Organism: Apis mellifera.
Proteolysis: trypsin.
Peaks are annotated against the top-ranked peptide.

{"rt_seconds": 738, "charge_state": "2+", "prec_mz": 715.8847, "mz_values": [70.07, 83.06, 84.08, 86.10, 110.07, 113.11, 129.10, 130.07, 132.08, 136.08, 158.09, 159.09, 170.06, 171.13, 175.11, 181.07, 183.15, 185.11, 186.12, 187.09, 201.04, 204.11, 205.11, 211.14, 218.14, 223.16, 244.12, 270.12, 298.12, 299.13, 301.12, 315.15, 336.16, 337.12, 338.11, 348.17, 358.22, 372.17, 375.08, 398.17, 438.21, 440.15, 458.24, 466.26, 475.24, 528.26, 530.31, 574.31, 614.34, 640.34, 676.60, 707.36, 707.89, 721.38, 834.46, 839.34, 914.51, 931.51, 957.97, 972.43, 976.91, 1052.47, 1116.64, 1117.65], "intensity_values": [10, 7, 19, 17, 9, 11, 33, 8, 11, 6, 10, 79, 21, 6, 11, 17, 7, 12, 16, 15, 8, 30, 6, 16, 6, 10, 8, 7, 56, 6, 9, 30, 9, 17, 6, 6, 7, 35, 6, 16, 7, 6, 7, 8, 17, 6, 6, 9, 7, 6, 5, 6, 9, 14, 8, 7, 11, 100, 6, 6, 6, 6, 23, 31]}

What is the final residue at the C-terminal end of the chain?
Arginine, symbol R.

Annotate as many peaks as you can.
175.11 = y1 +R; 475.24 = y3 +YH; 574.31 = y4 +V; 721.38 = y5 +F; 834.46 = y6 +I; 931.51 = y7 +P; 466.26 = y7 2+; 530.31 = y8 2+ +K; 1116.64 = y9 +G; 315.15 = b2 +WQ; 372.17 = b3 +G; 158.09 = y1-NH3; 914.51 = y7-NH3; 614.34 = y10-NH3 2+; 298.12 = b2-NH3; 707.36 = precursor-NH3 2+; 183.15 = internal PI-CO; 186.12 = internal GK; 211.14 = internal PI; 358.22 = internal PIF; 70.07 = imm. P; 84.08 = imm. K-NH3; 110.07 = imm. H; 136.08 = imm. Y; 159.09 = imm. W; 1117.65 = y9 13C

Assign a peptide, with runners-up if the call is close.
  WQGKPIFVYHR: 0.99